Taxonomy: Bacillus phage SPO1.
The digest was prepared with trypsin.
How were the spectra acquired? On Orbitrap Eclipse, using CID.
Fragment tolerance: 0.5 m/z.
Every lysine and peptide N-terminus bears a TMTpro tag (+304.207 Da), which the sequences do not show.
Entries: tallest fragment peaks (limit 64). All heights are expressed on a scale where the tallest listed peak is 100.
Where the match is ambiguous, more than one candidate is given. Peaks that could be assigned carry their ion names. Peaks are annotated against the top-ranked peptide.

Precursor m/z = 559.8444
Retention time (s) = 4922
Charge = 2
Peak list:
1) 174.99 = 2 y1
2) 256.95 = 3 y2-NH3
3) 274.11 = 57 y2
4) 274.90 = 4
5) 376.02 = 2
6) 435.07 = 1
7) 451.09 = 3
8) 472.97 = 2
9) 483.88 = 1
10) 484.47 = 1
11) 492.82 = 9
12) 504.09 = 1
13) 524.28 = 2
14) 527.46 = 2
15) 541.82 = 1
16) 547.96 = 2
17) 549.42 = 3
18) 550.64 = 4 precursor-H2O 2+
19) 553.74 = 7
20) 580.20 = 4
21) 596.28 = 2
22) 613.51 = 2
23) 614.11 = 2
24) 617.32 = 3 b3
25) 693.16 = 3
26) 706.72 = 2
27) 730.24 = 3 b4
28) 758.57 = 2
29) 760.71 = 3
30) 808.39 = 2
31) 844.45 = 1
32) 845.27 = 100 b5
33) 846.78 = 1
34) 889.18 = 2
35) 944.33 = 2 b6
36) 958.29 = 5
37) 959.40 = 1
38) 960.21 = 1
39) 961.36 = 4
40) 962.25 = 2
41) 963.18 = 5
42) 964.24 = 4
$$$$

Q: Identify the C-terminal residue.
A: Arginine, symbol R.

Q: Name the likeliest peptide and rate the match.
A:
1) AQLIDVR (confidence 0.95)

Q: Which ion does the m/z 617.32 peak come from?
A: The identity of the m/z 617.32 peak is b3: the first 3 residues (AQL), charge 1+.

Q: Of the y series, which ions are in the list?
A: y1 and y2.

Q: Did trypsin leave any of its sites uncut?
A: No missed cleavages.

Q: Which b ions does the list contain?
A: b3, b4, b5 and b6.